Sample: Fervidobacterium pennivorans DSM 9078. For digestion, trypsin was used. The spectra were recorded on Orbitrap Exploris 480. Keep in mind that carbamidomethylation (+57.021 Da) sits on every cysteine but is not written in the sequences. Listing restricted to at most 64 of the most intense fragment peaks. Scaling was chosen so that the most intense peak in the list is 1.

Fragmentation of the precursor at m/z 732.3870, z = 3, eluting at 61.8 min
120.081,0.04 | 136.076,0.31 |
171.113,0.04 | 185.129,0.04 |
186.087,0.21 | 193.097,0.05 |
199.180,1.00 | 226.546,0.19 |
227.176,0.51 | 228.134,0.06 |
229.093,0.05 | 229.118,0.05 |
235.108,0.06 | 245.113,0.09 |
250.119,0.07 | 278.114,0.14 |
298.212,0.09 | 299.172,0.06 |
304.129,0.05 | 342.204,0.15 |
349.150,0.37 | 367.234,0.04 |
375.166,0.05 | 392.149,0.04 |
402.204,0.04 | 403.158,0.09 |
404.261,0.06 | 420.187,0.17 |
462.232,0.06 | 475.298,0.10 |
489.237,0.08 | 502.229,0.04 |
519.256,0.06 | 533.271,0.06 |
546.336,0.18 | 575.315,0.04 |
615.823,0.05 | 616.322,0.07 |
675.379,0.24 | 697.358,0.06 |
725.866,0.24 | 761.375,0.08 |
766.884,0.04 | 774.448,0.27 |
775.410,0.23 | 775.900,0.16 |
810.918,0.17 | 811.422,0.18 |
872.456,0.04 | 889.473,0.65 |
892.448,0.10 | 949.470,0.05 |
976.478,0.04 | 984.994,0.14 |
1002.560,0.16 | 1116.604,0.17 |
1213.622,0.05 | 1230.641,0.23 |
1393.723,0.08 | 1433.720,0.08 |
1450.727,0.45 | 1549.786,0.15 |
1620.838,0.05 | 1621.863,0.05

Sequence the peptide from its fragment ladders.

With a charge of 3+, the precursor at m/z 732.3870 amounts to 2194.139 Da as a neutral molecule.

Series: y; read from: C-terminus; start: water plus a proton (19.018):
y? 404.261: +385.243 = an unread stretch
y? 475.298: +71.037 = A
y? 546.336: +71.038 = A
y? 675.379: +129.043 = E
y? 774.448: +99.069 = V
y? 889.473: +115.025 = D
y? 1002.560: +113.087 = L/I
y? 1116.604: +114.044 = N
y? 1230.641: +114.037 = N
y? 1393.723: +163.082 = Y
y? 1450.727: +57.004 = G
y? 1549.786: +99.059 = V
y? 1620.838: +71.052 = A
Difference between MH+ and the last y ion: 574.31 = an unread stretch

The b ladder begins at 1.007 (a proton) and is read from the N-terminus:
b2 227.176: +226.169 = a gap consistent with L/I + L/I
b3 298.212: +71.036 = A
b5 575.315: +277.103 = a gap (could be N + Y, in either order)

From these steps alone: (226.169 Da)A(277.103 Da)AVGYNNLDVEAA(385.243 Da). L stands for leucine or isoleucine, which have the same mass.

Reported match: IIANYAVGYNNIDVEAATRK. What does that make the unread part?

II weighs 226.168, for the gap of 226.169.
NY weighs 277.106, for the gap of 277.103.
TRK weighs 385.244, for the gap of 385.243.
Its calculated mass is 2194.138 Da, and the precursor gives 2194.139.

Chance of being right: 0.99
Peak labels: 136.08 -> imm(Y), 171.11 -> int(AV), 185.13 -> int(IA), 186.09 -> int(AN), 199.18 -> a2, 227.18 -> b2, 228.13 -> int(NI), 229.09 -> int(NN), 229.12 -> int(ID), 235.11 -> int(YA), 250.12 -> int(NY-CO), 278.11 -> int(NY), 298.21 -> b3, 299.17 -> int(IAN), 349.15 -> int(ANY), 404.26 -> y3, 420.19 -> int(ANYA), 462.23 -> int(IANY), 475.30 -> y4, 546.34 -> y5, 575.32 -> b5, 615.82 -> y11++, 616.32 -> y11++ 13C, 675.38 -> y6, 697.36 -> y12++, 725.87 -> y13++, 766.88 -> y14-NH3++, 774.45 -> y7, 775.41 -> y14++, 810.92 -> y15++, 811.42 -> y15++ 13C, 872.46 -> y8-NH3, 889.47 -> y8, 892.45 -> y16++, 949.47 -> y17++, 976.48 -> y18-NH3++, 984.99 -> y18++, 1002.56 -> y9, 1116.60 -> y10, 1213.62 -> y11-NH3, 1230.64 -> y11, 1393.72 -> y12, 1433.72 -> y13-NH3, 1450.73 -> y13, 1549.79 -> y14, 1620.84 -> y15